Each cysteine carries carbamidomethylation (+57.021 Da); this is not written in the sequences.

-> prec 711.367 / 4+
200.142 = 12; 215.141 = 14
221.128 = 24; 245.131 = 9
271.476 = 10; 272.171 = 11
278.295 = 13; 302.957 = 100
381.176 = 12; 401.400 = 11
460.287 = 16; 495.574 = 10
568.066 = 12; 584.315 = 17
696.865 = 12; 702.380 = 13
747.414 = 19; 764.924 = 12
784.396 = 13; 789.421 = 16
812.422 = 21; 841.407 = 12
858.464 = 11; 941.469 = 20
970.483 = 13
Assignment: RIDQAVEEWNIEKAEELSNQLATR
Estimated confidence: 90%
Lower-ranked matches: none found
Modifications: none
Molecular formula: C121H196N36O43
Calculated mass: 2841.4257 Da
Share of listed intensity explained: 21%
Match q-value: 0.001
Source protein: Protein FAM204A (FAM204A, Q9H8W3)
Residues: 157-180
Measured neutral mass: 2841.439 Da
What each peak is:
  812.422 b7
  941.469 b8
  584.315 b5
  789.421 y7
  460.287 y4

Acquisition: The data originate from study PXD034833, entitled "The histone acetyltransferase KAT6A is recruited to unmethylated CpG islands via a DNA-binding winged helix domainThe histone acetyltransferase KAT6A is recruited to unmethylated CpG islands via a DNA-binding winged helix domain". Sample from Homo sapiens. Sample conditions: strain: HEK293; material: cells; extract: FLAG immunoprecipitation. For digestion, trypsin was used. Measured on Q Exactive HF (HCD).